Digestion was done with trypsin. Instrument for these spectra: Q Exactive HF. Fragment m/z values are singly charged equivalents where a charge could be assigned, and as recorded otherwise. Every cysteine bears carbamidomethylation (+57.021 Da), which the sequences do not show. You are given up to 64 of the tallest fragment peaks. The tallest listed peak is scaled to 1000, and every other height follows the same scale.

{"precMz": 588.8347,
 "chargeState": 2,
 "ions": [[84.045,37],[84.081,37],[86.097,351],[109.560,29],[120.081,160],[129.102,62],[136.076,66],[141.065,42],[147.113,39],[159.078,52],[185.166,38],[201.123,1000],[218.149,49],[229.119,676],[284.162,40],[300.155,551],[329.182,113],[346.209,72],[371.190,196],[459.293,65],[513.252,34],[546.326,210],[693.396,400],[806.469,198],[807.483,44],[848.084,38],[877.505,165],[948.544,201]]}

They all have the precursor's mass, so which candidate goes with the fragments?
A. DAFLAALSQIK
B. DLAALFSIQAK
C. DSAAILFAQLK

B, namely DLAALFSIQAK. Number of matched b and y ions: 1 for A, 12 for B and 2 for C.

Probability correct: 99%
Assignments: imm. Q-NH3 84.045, imm. K-NH3 84.081, imm. L/I 86.097, imm. F 120.081, y1-H2O 129.102, y1 147.113, a2 201.123, y2 218.149, b2 229.119, b3 300.155, y3-NH3 329.182, y3 346.209, b4 371.190, y4 459.293, y5 546.326, y6 693.396, y7 806.469, y8 877.505, y9 948.544